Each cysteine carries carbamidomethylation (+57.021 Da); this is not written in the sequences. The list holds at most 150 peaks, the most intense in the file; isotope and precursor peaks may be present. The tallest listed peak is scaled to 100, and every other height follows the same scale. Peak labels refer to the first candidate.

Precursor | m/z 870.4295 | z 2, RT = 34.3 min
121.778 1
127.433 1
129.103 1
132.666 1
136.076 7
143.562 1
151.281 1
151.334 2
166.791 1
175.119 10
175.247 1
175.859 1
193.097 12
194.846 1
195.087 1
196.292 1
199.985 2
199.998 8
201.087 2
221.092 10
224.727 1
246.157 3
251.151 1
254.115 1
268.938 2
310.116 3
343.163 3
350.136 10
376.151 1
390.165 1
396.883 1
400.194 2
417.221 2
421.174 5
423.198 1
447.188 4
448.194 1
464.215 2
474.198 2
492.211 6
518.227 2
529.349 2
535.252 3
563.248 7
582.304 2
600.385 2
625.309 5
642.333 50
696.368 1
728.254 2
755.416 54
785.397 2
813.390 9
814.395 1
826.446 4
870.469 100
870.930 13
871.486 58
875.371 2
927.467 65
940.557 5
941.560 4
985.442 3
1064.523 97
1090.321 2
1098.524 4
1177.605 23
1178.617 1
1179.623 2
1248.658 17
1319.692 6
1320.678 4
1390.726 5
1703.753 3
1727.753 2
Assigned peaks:
1064.523  y9
927.467  y8
755.416  y6
642.333  y5
1177.605  y10
1248.658  y11
193.097  a2
175.119  y1
350.136  b3
221.092  b2
813.390  b8
563.248  b6
136.076  imm Y
1319.692  y12
492.211  b5
625.309  y5-NH3
1390.726  y13
421.174  b4
1098.524  b11
985.442  b10
535.252  a6
310.116  internal HGD
343.163  internal EAAA
785.397  a8
201.087  internal EA
464.215  a5
474.198  b5-H2O
417.221  y3
400.194  y3-NH3
251.151  internal LH
195.087  internal HG
423.198  internal LHGD
814.395  b8 iso1
1178.617  y10 iso1
Possible identities:
* GYEAAALHGDIPQNQR, probability 0.99
Elemental formula: C74H114N24O25 | Monoisotopic mass: 1738.8387 Da | Error: +3.3 ppm | Explained intensity: 63% | Bonds covered: 11 of 15

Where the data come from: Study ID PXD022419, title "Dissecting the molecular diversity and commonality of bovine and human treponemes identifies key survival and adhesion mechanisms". The sample: organism: Treponema phagedenis; material: cell pellet. Proteolysis was carried out with trypsin. MS used: Q Exactive.